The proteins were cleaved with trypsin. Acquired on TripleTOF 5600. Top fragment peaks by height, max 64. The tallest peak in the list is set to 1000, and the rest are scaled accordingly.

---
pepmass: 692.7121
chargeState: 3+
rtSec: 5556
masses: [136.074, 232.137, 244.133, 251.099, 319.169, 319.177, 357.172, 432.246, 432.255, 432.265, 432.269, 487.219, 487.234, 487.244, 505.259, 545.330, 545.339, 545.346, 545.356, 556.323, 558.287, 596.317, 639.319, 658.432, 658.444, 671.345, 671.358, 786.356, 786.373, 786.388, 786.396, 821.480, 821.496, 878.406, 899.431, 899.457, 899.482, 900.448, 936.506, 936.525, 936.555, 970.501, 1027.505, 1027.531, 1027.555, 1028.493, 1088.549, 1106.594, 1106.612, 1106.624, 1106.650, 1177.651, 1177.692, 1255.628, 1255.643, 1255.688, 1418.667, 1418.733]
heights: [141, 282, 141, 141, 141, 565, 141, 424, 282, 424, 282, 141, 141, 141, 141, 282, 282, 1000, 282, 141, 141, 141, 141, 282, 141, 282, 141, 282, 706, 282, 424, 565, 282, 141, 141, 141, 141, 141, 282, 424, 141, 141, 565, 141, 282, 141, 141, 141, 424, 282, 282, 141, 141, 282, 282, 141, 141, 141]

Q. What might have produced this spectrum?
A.
#1 SRQDALDLAGLDYLILSGR (0.99)

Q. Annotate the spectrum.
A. 136.074: imm(Y), 232.137: y2+, 319.169: y3+, 432.255: y4+, 487.219: b4+, 505.259: b10-H2O++, 545.339: y5+, 658.432: y6+, 671.345: b6+, 786.373: b7+, 821.496: y7+, 899.457: b8+, 936.506: y8+, 970.501: b9+, 1027.505: b10+, 1106.624: y10+, 1177.651: y11+, 1255.628: b12+, 1418.667: b13+

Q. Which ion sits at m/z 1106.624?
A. m/z 1106.624 is due to y10+, that is, the last 10 residues (GLDYLILSGR), charge 1+.

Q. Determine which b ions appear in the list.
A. b4, b6, b7, b8, b9, b10, b12 and b13.